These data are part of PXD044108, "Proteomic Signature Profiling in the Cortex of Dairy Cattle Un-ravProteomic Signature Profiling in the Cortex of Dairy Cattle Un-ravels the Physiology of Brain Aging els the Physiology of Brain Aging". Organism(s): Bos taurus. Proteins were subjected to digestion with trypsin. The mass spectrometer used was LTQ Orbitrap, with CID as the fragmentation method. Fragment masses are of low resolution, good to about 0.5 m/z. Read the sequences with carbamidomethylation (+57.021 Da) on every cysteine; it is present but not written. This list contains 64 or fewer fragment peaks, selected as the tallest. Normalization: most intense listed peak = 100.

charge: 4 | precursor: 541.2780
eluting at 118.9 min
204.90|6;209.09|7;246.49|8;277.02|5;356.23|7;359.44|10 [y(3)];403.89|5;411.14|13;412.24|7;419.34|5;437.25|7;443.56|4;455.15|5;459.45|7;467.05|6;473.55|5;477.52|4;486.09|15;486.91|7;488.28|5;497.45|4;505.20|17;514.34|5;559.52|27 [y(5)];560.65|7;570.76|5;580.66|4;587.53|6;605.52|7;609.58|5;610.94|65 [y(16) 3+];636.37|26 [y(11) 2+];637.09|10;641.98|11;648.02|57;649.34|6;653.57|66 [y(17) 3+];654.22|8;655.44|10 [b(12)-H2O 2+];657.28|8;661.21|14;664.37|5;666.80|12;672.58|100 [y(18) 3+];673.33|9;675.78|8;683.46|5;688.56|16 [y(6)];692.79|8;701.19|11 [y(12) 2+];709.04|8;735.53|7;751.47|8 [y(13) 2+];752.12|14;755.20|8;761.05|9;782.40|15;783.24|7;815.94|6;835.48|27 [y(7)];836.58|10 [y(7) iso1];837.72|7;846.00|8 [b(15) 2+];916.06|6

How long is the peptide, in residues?
19 residues long.

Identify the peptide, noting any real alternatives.
1. FGQAEKTELDAHFESLLAR, 99%

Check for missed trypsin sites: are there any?
Missed cleavage count: 1; located after K6.